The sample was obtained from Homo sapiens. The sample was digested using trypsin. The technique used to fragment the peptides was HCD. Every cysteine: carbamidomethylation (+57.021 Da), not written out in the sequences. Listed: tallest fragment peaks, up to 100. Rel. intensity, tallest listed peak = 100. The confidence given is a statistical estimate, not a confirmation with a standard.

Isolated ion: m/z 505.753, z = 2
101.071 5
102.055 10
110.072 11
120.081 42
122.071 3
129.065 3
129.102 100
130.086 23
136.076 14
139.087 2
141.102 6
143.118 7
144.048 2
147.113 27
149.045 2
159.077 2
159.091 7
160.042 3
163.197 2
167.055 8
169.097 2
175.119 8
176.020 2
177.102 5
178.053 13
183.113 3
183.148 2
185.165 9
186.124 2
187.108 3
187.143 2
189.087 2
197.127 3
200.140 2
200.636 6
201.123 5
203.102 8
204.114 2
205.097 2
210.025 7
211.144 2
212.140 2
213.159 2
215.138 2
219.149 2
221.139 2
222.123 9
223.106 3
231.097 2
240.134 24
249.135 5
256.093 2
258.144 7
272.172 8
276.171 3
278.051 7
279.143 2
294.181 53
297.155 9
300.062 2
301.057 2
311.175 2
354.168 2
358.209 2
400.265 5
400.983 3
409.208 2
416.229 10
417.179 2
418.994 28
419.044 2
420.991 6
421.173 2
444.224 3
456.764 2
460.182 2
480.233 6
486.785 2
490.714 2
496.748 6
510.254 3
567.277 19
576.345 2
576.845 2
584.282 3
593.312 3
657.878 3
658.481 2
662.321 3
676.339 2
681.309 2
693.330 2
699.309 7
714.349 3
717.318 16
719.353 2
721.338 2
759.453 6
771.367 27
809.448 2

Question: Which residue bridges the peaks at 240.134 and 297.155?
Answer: That is a gap of 57.021, so it matches glycine (G) (residue mass 57.021).

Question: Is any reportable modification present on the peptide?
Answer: Yes, the peptide is modified: cyclisation to pyroglutamate on the N-terminus.

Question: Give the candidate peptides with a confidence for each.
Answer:
- [-17.0265]-QKGFGTDFK: 99%

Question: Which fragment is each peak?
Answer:
* 101.071 = immonium Q
* 120.081 = immonium F
* 129.102 = y1-18
* 130.086 = y1-17
* 147.113 = y1
* 212.140 = a2
* 222.123 = b2-18
* 223.106 = b2-17
* 240.134 = b2
* 276.171 = y2-18
* 279.143 = b3-18
* 294.181 = y2
* 297.155 = b3
* 409.208 = y3
* 416.229 = a4
* 421.173 = int(FGTD)
* 444.224 = b4
* 496.748 = precursor-18(2+)
* 510.254 = y4
* 567.277 = y5
* 584.282 = b6-18
* 699.309 = b7-18
* 714.349 = y6
* 717.318 = b7
* 771.367 = y7

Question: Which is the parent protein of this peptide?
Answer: Beta-hexosaminidase subunit beta (HEXB, P07686), residues 373 to 381.